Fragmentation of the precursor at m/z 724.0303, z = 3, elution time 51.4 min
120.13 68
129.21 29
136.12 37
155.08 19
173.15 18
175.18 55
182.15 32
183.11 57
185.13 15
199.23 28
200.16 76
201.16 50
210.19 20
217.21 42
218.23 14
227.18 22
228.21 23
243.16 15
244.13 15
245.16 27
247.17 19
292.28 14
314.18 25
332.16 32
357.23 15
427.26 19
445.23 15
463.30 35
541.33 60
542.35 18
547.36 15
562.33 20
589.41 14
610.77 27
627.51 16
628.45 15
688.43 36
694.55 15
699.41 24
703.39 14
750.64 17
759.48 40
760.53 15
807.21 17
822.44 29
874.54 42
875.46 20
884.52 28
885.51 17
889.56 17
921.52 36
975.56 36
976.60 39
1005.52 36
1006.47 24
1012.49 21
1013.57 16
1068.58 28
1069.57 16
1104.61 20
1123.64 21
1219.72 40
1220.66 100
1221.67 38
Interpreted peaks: 175.18 = y1 +R, 463.30 = y5, 562.33 = y6 +V, 699.41 = y7 +H, 884.52 = y9 +GQ, 1012.49 = y10 +Q, 750.64 = y14^2, 807.21 = y15^2 +L, 332.16 = b3 +EAM, 445.23 = b4 +L, 244.13 = y2-H2O, 245.16 = y2-NH3, 627.51 = y12-H2O^2, 183.11 = b2-H2O, 314.18 = b3-H2O, 427.26 = b4-H2O, 173.15 = a2, 885.51 = y9 isotope, 1013.57 = y10 isotope
Suggested sequence: EAMLLLLDQMQGQHVGSGSR
Match probability: 0.99
Alternative assignments: none
Modified residues: none
Molecular formula: C90H152N28O30S2
Theoretical neutral mass: 2169.0671 Da
Explained intensity: 26%
Backbone bonds with an ion: 10 of 19
From protein: HTH-type transcriptional repressor CytR (cytR, P0ACN9)
Taxon: Escherichia coli
Order taken from the database: E1-M3, L7-M10, G12-Q13, G16-S19

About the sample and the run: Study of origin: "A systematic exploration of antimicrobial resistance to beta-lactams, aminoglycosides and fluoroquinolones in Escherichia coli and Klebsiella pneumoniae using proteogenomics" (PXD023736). Species sampled: Escherichia coli. Sample details: material: cell pellet; medium: Mueller-Hinton II broth; time: overnight culture. The digestion used trypsin. Recorded with HCD fragmentation (instrument: Orbitrap Fusion Lumos). Fragments were measured at unit resolution, so match them within 0.5 m/z.